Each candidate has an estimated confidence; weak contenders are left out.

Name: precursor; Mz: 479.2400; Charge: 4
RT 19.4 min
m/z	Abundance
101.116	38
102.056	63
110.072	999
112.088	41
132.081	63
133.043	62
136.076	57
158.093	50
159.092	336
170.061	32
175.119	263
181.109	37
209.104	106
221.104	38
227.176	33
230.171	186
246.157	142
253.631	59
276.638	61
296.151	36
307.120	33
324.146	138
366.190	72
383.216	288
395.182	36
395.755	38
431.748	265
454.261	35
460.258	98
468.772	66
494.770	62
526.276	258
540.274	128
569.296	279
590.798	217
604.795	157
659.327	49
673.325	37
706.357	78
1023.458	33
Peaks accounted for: 175.119 -> y1 +R, 246.157 -> y2 +A, 383.216 -> y3 +H, 569.296 -> y4 +W, 706.357 -> y5 +H, 431.748 -> b3++ +(+229.16)-K(+229.16)C(+57.02)D, 460.258 -> b4++ +G, 540.274 -> b5++ +C(+57.02), 604.795 -> b6++ +E, 673.325 -> b7++ +H, 158.093 -> y1-NH3, 366.190 -> y3-NH3, 276.638 -> y4-NH3++, 181.109 -> internal HA-CO, 209.104 -> internal HA, 296.151 -> internal HW-CO, 324.146 -> internal HW, 395.182 -> internal WHA, 102.056 -> Imm-E, 110.072 -> Imm-H, 112.088 -> Imm-R-NH3, 133.043 -> Imm-C(cam), 159.092 -> Imm-W, 230.171 -> intact tag
Candidates, best first:
* (+229.16)-K(+229.16)C(+57.02)DGC(+57.02)EHWHAR [almost certain, 99%]
Error: +6.2 ppm; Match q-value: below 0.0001; Observed mass: 1912.931 Da; Order not fixed by the main ion series: K1-D3

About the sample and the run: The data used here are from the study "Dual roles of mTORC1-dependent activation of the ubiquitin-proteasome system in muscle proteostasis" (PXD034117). Sample from Mus musculus. Experimental condition: material: skeletal muscle. The digesting enzyme was trypsin. The peptides were measured on Q Exactive HF.